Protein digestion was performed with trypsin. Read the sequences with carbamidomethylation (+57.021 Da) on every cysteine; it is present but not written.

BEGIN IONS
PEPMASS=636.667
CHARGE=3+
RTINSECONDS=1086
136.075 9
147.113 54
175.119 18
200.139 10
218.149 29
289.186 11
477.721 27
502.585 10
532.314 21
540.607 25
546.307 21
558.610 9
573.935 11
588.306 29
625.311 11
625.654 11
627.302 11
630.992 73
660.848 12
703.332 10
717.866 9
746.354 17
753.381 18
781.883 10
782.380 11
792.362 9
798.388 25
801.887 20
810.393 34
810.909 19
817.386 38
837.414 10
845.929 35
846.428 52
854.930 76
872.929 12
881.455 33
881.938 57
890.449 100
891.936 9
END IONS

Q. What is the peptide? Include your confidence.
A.
* KALMRPIGSHNDNANAAK | 99%

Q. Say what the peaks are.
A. y1 = 147.113 | b2 = 200.139 | y2 = 218.149 | y3 = 289.186 | y9²⁺ = 477.721 | b10²⁺ = 546.307 | y6 = 588.306 | p-NH3³⁺ = 630.992 | b12²⁺ = 660.848 | y7 = 703.332 | b13²⁺ = 717.866 | b14²⁺ = 753.381 | y15²⁺ = 798.388 | b15-NH3²⁺ = 801.887 | b15²⁺ = 810.393 | y8 = 817.386 | b16-NH3²⁺ = 837.414 | b16²⁺ = 845.929 | y16-NH3²⁺ = 846.428 | y16²⁺ = 854.930 | b17-NH3²⁺ = 872.929 | b17²⁺ = 881.455 | y17-NH3²⁺ = 881.938 | y17²⁺ = 890.449